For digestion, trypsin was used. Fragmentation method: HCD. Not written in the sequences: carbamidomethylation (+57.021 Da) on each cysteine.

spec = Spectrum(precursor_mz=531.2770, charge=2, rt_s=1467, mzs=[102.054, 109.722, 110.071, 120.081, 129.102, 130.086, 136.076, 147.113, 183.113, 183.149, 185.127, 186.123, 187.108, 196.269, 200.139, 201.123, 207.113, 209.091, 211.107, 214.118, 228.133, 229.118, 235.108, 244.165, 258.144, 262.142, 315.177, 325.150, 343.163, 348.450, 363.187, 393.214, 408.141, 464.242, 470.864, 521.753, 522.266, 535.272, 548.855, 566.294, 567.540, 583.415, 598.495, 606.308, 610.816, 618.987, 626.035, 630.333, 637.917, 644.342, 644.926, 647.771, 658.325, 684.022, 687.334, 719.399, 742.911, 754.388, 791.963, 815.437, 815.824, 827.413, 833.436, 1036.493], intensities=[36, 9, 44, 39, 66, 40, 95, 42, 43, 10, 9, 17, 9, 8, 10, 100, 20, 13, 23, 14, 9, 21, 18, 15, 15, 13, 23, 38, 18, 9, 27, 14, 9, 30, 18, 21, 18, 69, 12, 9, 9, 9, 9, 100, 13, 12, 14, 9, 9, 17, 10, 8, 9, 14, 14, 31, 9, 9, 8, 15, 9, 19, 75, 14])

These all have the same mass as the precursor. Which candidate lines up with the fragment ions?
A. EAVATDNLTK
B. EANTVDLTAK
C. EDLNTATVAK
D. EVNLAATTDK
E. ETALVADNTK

D, namely EVNLAATTDK.

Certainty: 99%
Interpreted peaks: 201.123 -> a2+, 606.308 -> y6+, 833.436 -> y8+, 535.272 -> y5+, 129.102 -> y1-H2O+, 147.113 -> y1+, 130.086 -> y1-NH3+, 325.150 -> b3-H2O+, 102.054 -> a1+, 719.399 -> y7+, 363.187 -> y3+, 211.107 -> b2-H2O+, 229.118 -> b2+, 343.163 -> b3+, 522.266 -> precursor-H2O++, 186.123 -> internal VN-CO, 214.118 -> internal VN, 262.142 -> y2+, 200.139 -> internal NL-CO, 185.127 -> internal LA, 228.133 -> internal NL